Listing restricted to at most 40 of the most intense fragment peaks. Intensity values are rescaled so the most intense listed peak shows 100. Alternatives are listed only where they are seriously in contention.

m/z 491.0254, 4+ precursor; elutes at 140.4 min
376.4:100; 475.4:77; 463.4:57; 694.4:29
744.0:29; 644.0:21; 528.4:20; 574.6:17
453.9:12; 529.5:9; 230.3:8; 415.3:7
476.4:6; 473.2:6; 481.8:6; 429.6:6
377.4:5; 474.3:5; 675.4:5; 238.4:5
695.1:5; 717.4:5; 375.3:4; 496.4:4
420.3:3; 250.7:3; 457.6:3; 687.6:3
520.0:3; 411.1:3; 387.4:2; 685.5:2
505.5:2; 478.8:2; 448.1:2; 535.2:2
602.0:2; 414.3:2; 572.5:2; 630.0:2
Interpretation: [TMT6plex]-QGIFPVSYVEVVK[TMT6plex] and a calcium ion in place of two protons (+37.947 Da), position not fixed by the fragments
Confidence: 90%
Competing matches: none
Protein: Sorbin and SH3 domain-containing protein 2 (Sorbs2, Q3UTJ2)
Location: 1066-1078
Protein's organism: Mus musculus
Measured neutral mass: 1960.072 Da
Explained peaks:
376.4: y1
475.4: y2
694.4: b10²⁺
744.0: b11²⁺
644.0: y9²⁺
528.4: b3
574.6: y3
529.5: b3+i
415.3: b2
476.4: y2+i
377.4: y1+i
675.4: b4

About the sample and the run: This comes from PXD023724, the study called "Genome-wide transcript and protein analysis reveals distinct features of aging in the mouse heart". Organism: Mus musculus. The digest was prepared with trypsin. Setup: Orbitrap Fusion, CID. The fragment scans are low resolution (about ±0.5 m/z).